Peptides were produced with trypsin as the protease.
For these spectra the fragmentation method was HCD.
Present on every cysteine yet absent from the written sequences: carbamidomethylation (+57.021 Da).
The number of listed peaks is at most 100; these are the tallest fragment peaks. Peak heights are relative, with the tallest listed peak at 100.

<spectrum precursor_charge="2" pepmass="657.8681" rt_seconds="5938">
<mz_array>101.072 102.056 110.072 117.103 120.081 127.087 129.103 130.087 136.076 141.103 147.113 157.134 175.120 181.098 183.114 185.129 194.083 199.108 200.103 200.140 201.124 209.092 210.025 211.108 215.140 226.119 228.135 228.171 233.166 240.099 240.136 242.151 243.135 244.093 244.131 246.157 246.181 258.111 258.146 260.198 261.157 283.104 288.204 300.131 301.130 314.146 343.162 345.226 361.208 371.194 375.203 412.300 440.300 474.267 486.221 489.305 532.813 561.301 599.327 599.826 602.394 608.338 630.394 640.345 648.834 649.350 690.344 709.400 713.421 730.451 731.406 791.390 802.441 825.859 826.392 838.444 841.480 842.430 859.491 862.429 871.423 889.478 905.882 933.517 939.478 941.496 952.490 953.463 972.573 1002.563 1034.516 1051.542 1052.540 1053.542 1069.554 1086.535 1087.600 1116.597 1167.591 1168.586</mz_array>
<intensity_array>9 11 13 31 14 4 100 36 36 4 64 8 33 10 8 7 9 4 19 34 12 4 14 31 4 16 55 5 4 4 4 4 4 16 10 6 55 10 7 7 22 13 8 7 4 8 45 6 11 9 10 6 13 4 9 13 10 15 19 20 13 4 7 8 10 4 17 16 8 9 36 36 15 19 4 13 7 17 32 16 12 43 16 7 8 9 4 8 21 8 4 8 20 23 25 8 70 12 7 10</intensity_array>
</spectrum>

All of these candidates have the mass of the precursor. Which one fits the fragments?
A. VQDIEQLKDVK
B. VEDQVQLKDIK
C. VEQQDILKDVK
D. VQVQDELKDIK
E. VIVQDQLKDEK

A, i.e. VQDIEQLKDVK.

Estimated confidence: secure, 99%
Peaks accounted for:
m/z 129.10: y(1)-H2O
m/z 1087.60: y(9)
m/z 147.11: y(1)
m/z 228.14: b(2)
m/z 246.18: y(2)
m/z 343.16: b(3)
m/z 130.09: y(1)-NH3
m/z 200.14: a(2)
m/z 859.49: y(7)
m/z 211.11: b(2)-NH3
m/z 1069.55: b(9)
m/z 1053.54: b(9)-NH3 iso1
m/z 972.57: y(8)
m/z 599.83: y(10)-NH3^2+
m/z 1052.54: b(9)-NH3
m/z 599.33: y(10)-H2O^2+
m/z 489.31: y(4)
m/z 602.39: y(5)
m/z 102.06: immonium E
m/z 361.21: y(3)
m/z 730.45: y(6)
m/z 101.07: immonium Q
m/z 371.19: int. IEQ
m/z 486.22: int. QDIE
m/z 713.42: y(6)-NH3
m/z 1051.54: b(9)-H2O
m/z 841.48: y(7)-H2O
m/z 228.17: y(2)-H2O
m/z 608.34: y(10)^2+
m/z 649.35: precursor-NH3^2+